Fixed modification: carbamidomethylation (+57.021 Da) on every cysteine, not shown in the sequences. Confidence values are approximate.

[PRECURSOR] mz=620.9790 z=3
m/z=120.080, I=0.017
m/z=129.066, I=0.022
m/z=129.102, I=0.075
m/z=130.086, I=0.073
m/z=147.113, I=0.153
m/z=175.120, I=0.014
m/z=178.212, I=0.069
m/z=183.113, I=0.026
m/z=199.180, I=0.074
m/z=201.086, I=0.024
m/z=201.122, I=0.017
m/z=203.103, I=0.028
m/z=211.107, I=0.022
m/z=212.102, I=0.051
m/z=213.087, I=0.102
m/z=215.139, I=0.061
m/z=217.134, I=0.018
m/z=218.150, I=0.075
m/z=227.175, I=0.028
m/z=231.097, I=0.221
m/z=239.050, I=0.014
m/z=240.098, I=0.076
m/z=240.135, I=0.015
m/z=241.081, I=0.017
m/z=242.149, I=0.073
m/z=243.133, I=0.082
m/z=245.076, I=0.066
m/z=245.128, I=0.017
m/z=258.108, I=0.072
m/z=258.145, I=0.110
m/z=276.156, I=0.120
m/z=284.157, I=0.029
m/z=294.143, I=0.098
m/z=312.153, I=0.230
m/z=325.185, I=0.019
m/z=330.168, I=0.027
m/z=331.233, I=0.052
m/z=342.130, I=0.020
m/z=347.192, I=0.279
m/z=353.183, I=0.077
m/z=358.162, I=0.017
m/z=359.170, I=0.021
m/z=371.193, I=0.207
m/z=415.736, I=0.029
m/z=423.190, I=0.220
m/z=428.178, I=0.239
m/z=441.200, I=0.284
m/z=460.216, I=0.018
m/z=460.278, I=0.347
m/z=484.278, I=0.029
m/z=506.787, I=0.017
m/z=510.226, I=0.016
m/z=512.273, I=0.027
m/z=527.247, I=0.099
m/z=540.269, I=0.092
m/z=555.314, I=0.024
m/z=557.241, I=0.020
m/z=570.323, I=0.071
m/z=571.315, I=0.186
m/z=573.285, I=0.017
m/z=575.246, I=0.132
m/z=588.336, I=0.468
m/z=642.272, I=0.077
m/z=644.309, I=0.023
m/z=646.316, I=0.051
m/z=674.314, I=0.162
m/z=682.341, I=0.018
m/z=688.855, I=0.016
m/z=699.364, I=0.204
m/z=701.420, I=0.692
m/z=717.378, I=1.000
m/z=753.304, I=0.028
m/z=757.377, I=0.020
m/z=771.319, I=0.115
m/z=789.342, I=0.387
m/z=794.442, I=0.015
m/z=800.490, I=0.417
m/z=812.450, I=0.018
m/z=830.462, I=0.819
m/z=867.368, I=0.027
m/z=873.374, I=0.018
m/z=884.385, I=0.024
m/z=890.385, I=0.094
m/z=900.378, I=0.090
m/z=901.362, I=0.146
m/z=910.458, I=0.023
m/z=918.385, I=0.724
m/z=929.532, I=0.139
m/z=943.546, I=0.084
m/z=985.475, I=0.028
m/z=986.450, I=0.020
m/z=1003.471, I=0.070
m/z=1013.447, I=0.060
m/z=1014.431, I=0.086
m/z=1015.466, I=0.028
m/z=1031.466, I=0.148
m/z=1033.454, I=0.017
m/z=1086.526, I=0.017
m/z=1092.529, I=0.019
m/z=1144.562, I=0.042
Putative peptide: FPNTDVDELLEQLAEK
Estimated probability: 98%
Modified residues: none
Precursor mass error: -0.1 ppm
Cleavages seen: 14 of 15
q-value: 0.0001
From protein: Dipeptidyl peptidase 3 (LOC113495042, A0A7E5VMK3)
Residues: 742-757
Observed mass: 1859.915 Da
Annotated peaks: 120.080 is Imm-F; 129.102 is y1-H2O; 130.086 is y1-NH3; 147.113 is y1; 199.180 is int(LL-CO); 201.086 is int(AE); 212.102 is int(PN); 215.139 is int(EL-CO); 217.134 is a2; 227.175 is int(LL); 240.098 is int(EQ-H2O); 242.149 is int(QL); 243.133 is int(EL); 245.076 is int(DE); 245.128 is b2; 258.108 is int(EQ); 258.145 is y2-H2O; 276.156 is y2; 330.168 is y3-NH3; 347.192 is y3; 353.183 is int(LEQ-H2O); 358.162 is int(DEL); 359.170 is b3; 371.193 is int(LEQ); 415.736 is y7 2+; 428.178 is int(PNTD); 460.216 is b4; 460.278 is y4; 484.278 is int(LLEQ); 527.247 is int(PNTDV); 557.241 is b5-H2O; 570.323 is y5-H2O; 575.246 is b5; 588.336 is y5; 642.272 is int(PNTDVD); 646.316 is a6; 674.314 is b6; 699.364 is y6-H2O; 717.378 is y6; 789.342 is b7; 812.450 is y7-H2O; 830.462 is y7; 890.385 is a8; 900.378 is b8-H2O; 901.362 is b8-NH3; 918.385 is b8; 943.546 is y8; 1003.471 is a9; 1031.466 is b9; 1144.562 is b10

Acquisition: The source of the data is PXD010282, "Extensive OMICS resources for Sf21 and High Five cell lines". Organisms in this study: Spodoptera frugiperda and Trichoplusia ni. The sample: strain: High Five; material: cells; extract: tryptic peptides, high pH reversed-phase prefractionated; method: MaxQuant Andromeda peak list, HCD FTMS. Digestion of the proteins employed trypsin. Note that fragments of known charge are reported as if singly charged.